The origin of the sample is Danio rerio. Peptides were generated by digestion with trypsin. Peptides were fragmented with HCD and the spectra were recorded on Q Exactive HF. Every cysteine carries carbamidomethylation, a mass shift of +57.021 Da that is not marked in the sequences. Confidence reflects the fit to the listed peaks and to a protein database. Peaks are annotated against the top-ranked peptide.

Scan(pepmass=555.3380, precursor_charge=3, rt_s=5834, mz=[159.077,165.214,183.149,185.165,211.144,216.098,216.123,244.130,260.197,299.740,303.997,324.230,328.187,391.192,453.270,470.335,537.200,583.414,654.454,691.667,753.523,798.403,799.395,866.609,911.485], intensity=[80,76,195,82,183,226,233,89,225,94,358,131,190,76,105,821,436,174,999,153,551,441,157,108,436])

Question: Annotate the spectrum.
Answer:
y2 +LK	260.20
y4 +PL	470.34
y5 +L	583.41
y6 +A	654.45
y7 +V	753.52
y8 +L	866.61
b2 +SQ	216.10
b7	798.40
b8 +L	911.49
b7-NH3²⁺	391.19
internal PI-CO	183.15
internal PI	211.14
internal DK	244.13
internal LPL	324.23
internal PIEL	453.27

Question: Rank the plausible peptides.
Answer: SQDKPIELVALPLLK
Est. probability: 99%

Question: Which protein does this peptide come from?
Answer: Serine/threonine protein phosphatase 2A regulatory subunit (ppp2r5ea, Q8AXX6), residues 38 to 52.

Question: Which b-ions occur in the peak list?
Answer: b2, b7 and b8.